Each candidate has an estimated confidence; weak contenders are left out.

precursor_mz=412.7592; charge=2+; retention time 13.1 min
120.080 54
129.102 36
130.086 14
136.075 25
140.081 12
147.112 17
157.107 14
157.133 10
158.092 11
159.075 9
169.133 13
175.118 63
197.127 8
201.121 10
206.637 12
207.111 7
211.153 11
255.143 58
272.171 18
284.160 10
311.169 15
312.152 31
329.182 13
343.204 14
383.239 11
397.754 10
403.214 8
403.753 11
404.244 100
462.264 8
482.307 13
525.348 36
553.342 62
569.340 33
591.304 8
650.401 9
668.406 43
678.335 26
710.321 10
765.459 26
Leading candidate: RVSPIPR 98%
PTMs: none
Elemental formula: C36H65N13O9
Error: +1.2 ppm
Matched peaks: 175.118 = y_1, 272.171 = y_2, 482.307 = y_4, 569.340 = y_5, 668.406 = y_6, 343.204 = b_3, 553.342 = b_5, 650.401 = b_6, 157.107 = y_1-H2O, 158.092 = y_1-NH3, 255.143 = y_2-NH3, 525.348 = a_5, 403.753 = prec-H2O(2+), 404.244 = prec-NH3(2+), 284.160 = int VSP

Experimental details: Organism: Caenorhabditis elegans. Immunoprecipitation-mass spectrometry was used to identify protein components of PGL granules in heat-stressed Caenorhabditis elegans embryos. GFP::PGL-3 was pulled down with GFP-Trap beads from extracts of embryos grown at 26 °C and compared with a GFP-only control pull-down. Recorded for this sample: material: embryos; treatment: heat stress (26 °C); extract: GFP-Trap immunoprecipitation. Protease: trypsin. Precursors were fragmented using HCD; instrument: Orbitrap Exploris 480.